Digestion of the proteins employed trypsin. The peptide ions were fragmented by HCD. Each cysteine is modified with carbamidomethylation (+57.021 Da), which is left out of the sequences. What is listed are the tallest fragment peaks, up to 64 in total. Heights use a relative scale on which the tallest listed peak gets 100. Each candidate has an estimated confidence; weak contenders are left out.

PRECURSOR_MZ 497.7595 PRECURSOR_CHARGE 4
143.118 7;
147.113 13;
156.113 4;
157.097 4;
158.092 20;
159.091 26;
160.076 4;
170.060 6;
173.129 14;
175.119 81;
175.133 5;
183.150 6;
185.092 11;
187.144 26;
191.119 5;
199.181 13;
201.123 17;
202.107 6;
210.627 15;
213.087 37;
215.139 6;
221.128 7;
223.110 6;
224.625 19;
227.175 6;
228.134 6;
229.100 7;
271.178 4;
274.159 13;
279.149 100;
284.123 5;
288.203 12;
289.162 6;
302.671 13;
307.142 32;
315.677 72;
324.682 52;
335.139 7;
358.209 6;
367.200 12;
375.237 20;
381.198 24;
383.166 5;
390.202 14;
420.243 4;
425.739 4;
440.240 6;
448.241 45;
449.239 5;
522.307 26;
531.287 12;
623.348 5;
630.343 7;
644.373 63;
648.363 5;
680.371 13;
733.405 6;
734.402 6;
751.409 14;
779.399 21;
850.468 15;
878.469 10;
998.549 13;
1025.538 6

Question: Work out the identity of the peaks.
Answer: y1 = 175.119 | y2 = 288.203 | y3 = 375.237 | y4 = 522.307 | y5 = 623.348 | y6 = 680.371 | y7 = 751.409 | b4 = 448.241 | b4^2+ = 224.625 | b5^2+ = 274.159 | b6 = 648.363 | b6^2+ = 324.682 | b7 = 779.399 | b7^2+ = 390.202 | b8 = 878.469 | b9 = 1025.538 | y1-NH3 = 158.092 | y2-NH3 = 271.178 | y3-NH3 = 358.209 | y7-H2O = 733.405 | y7-H2O^2+ = 367.200 | b6-H2O = 630.343 | b6-H2O^2+ = 315.677 | b7-H2O^2+ = 381.198 | a8 = 850.468 | internal VT-CO = 173.129 | internal PD-CO = 185.092 | internal VT = 201.123 | internal PD = 213.087 | internal PDA = 284.123 | internal TFSI = 449.239

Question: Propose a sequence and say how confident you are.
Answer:
1) RGPHVTMVFPDAGTFSIR 99%

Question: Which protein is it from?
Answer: Polycystin-1 (PKD1, P98161), residues 1848 to 1865.

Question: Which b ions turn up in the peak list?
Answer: b4, b5, b6, b7, b8 and b9.

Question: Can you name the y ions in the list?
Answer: y1, y2, y3, y4, y5, y6 and y7.

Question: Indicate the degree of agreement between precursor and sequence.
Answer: Referenced to the computed m/z of 497.7597, the error is -0.5 ppm.